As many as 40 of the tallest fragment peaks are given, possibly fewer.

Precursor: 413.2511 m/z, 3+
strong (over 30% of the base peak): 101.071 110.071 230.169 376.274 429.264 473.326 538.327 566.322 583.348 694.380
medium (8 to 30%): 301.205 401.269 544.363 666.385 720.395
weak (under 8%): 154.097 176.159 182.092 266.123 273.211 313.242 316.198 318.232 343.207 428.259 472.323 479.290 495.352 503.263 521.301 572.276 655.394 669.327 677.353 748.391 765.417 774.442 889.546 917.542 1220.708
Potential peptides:
1) [+229.1629]-AQHQAPK[+229.1629]	99%
Cleavages seen: 6 of 6; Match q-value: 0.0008; Neutral mass: 1236.731 Da
Labelled peaks:
ion	m/z
y(1)	376.274
y(2)	473.326
y(3)	544.363
b(1)	301.205
b(2)	429.264
b(3)	566.322
b(4)	694.380
b(5)	765.417
y(4)-17	655.394
b(4)-17	677.353
b(5)-17	748.391
a(1)	273.211
a(2)	401.269
a(3)	538.327
a(4)	666.385
internal QH	266.123
imm. Q	101.071
imm. H	110.071
whole tag	230.169

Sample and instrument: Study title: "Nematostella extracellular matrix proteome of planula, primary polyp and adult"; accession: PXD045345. The sample was sourced from Nematostella vectensis. Recorded for this sample: material: decellularized mesoglea (extracellular matrix). The proteins underwent trypsin digestion. Acquisition instrument: Q Exactive.